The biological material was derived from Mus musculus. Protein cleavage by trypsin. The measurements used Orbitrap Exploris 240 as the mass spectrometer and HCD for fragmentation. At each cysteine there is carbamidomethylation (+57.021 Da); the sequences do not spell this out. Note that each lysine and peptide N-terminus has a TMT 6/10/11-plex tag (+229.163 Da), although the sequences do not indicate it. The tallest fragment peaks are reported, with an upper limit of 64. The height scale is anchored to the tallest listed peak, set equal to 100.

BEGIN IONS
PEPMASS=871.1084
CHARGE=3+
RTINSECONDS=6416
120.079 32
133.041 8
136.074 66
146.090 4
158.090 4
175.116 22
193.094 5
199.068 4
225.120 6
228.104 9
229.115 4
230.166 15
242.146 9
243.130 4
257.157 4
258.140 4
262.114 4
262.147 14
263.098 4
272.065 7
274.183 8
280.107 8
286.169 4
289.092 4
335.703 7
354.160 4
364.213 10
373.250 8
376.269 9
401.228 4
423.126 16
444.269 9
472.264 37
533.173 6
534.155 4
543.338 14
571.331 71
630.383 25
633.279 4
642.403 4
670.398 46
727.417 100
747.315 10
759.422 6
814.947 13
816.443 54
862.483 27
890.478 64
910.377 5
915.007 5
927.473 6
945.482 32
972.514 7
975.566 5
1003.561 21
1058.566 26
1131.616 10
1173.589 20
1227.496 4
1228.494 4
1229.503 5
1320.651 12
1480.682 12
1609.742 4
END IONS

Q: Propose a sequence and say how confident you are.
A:
  GNAVVGYLQCFDLEGESGLVVR, high, 99%

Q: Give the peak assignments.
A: 175.116: y1, 274.183: y2, 373.250: y3, 630.383: y6, 759.422: y7, 816.443: y8, 945.482: y9, 1058.566: y10, 1173.589: y11, 1320.651: y12, 1480.682: y13, 401.228: b2, 472.264: b3, 571.331: b4, 670.398: b5, 727.417: b6, 890.478: b7, 1003.561: b8, 1131.616: b9, 158.090: y1-NH3, 257.157: y2-NH3, 927.473: y9-H2O, 444.269: a3, 543.338: a4, 642.403: a5, 862.483: a7, 975.566: a8, 225.120: internal LE-H2O, 229.115: internal DL, 242.146: internal LQ, 243.130: internal LE, 258.140: internal SGL, 263.098: internal FD, 289.092: internal QC, 423.126: internal CFD, 120.079: imm. F, 133.041: imm. C(cam), 136.074: imm. Y, 230.166: cleaved tag
Looks chimeric with: CNENYTTDFIFNLYSEEGKGIFDSR [z=4] - 262.147: y2, 633.279: b3, 747.315: b4, 910.377: b5, 1227.496: b8